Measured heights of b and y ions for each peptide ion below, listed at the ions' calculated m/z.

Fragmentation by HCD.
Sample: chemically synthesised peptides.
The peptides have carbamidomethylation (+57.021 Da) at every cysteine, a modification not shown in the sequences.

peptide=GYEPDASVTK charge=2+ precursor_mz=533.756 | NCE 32
147.113 : 5 y1
221.092 : 49 b2
248.160 : 10 y2
310.666 : 1 y6^2
347.229 : 5 y3
350.135 : 5 b3
359.193 : 24 y7^2
423.714 : 1 y8^2
434.261 : 10 y4
505.298 : 15 y5
620.325 : 11 y6
717.378 : 100 y7
846.420 : 14 y8

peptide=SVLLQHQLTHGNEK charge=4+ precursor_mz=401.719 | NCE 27
147.113 : 13 y1
187.108 : 44 b2
276.155 : 2 y2
292.643 : 14 y5^2
300.192 : 2 b3
343.167 : 6 y6^2
355.181 : 7 y9^3
390.198 : 6 y3
397.867 : 4 y10^3
399.709 : 4 y7^2
435.562 : 35 y11^3
447.220 : 31 y4
463.738 : 5 y8^2
473.256 : 97 y12^3
532.268 : 100 y9^2
584.279 : 28 y5
596.297 : 30 y10^2
652.839 : 46 y11^2
685.326 : 22 y6
709.381 : 4 y12^2
798.410 : 18 y7
926.469 : 16 y8
1063.528 : 5 y9

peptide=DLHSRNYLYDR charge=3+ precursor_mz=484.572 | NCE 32
175.119 : 35 y1
229.118 : 3 b2
283.650 : 1 y4^2
290.146 : 4 y2
305.159 : 3 b5^2
362.180 : 7 b6^2
365.182 : 1 y5^2
366.177 : 8 b3
443.712 : 8 b7^2
453.209 : 32 y3
500.254 : 9 y7^2
543.770 : 100 y8^2
566.293 : 13 y4
581.786 : 1 b9^2
609.310 : 1 b5
612.299 : 90 y9^2
639.299 : 1 b10^2
668.841 : 1 y10^2
723.353 : 3 b6
729.357 : 4 y5
843.400 : 4 y6
886.417 : 2 b7
999.501 : 1 y7